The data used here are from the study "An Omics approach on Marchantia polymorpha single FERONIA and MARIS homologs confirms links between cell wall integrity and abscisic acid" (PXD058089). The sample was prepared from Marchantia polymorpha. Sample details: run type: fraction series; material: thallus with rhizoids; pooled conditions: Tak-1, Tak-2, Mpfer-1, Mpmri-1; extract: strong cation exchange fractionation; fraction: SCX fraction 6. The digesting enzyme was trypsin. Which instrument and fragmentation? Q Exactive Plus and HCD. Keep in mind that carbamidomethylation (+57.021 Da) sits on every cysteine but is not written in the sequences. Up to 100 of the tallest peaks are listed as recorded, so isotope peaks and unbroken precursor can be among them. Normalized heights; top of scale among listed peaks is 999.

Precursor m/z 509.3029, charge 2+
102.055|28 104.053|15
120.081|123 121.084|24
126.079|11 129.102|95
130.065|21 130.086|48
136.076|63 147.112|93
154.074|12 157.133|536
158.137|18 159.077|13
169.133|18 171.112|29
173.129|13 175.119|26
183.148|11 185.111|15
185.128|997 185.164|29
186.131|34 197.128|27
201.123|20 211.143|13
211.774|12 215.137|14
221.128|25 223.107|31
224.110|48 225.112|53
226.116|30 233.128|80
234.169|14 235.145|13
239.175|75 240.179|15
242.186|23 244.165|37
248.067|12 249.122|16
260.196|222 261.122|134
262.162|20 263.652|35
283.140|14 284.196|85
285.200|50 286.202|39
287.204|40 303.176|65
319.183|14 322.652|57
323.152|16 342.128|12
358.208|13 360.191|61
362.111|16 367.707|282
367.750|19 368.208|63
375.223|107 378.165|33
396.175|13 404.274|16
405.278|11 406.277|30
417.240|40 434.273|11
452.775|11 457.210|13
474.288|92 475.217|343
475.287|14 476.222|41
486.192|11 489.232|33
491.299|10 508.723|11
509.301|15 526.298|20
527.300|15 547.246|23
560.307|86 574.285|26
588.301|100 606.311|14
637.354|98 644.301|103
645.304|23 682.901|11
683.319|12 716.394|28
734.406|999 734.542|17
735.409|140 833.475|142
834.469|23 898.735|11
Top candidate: ALVPYVDLK (firm)
Mods: none
Chemical formula: C49H80N10O13
Mass error: +0.6 ppm
Share of listed intensity explained: 75%
Bond coverage: 7 of 8
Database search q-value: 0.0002
Measured neutral mass: 1016.591 Da
Order taken from the database: A1-L2
Peak annotations: y(1)-18 = 129.102, y(1)-17 = 130.086, immonium Y = 136.076, y(1) = 147.112, a(2) = 157.133, a(2) M+1 = 158.137, int VP-28 = 169.133, b(2) = 185.128, b(2) M+1 = 186.131, int VP = 197.128, int PY-28 = 233.128, y(2)-18 = 242.186, y(2) = 260.196, int PY = 261.122, b(3) = 284.196, y(5)(2+) = 319.183, int VPY = 360.191, y(6)(2+) = 367.707, y(6)(2+) M+1 = 368.208, y(3) = 375.223, int YVD = 378.165, y(7)(2+) = 417.240, y(4) = 474.288, int PYVD = 475.217, y(4) M+1 = 475.287, int PYVD M+1 = 476.222, prec(2+) = 509.301, b(5)-18 = 526.298, int PYVDL = 588.301, y(5) = 637.354, y(6)-18 = 716.394, y(6) = 734.406, y(6) M+1 = 735.409, y(7) = 833.475